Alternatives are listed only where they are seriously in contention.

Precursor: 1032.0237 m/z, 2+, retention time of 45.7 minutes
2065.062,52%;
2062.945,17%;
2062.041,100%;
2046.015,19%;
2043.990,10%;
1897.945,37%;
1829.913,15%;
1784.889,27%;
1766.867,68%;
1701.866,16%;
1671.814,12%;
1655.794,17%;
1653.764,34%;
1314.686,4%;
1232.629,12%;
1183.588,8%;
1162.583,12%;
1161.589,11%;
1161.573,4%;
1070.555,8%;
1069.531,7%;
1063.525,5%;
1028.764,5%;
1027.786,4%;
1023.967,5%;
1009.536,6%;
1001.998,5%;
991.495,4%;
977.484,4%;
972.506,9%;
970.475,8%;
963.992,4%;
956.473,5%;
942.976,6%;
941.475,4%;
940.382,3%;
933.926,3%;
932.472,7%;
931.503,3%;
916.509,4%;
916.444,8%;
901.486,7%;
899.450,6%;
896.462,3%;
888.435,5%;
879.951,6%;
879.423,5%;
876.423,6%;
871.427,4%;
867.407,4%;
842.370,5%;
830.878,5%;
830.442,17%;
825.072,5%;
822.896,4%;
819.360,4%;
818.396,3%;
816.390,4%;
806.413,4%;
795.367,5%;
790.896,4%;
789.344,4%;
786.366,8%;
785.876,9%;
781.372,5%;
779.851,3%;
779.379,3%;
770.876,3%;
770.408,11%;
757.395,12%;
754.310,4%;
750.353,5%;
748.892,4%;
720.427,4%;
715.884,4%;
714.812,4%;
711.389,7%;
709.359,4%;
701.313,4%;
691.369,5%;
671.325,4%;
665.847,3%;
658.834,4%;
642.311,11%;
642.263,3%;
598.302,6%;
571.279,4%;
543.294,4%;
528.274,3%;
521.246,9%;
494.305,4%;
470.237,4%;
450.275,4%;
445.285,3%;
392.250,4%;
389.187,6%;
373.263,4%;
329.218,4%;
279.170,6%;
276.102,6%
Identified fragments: 279.17: y2, 392.25: y3, 642.31: b6, 711.39: y12^2, 720.43: y6, 770.41: b7, 785.88: b14^2, 896.46: y15^2, 899.45: b8, 956.47: b9, 977.48: y8-17, 1183.59: b11, 1653.76: b15-18, 1671.81: b15, 1766.87: b16-18, 1784.89: b16, 1897.95: b17
Peptide: AAEQLEKEGINC(cam)NLTLLF (99%)
Calculated mass: 2062.0405 Da
Mass error: -3.7 ppm
Bonds covered: 11 of 17
Source protein: Transaldolase B (talB, P0A871)
Position in protein: 142-159
Measured neutral mass: 2062.033 Da
Specificity: one end was not made by the enzyme
Stretches of unproven order: A1-E3, Q4-E6, I10-N11, N13-L14

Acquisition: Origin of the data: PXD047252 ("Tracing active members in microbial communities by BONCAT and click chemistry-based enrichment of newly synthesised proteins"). Species in the dataset: Saccharomyces cerevisiae and Escherichia coli str. K-12 substr. W3110. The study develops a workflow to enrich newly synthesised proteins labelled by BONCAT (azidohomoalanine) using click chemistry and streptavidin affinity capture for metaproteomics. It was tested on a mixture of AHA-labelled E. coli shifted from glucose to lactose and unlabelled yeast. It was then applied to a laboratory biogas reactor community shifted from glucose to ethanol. Sample conditions: extract: newly synthesised protein eluate (amino acid-blocked streptavidin beads). Digestion of the proteins employed trypsin. The instrument used was Bruker Daltonics timsTOF series.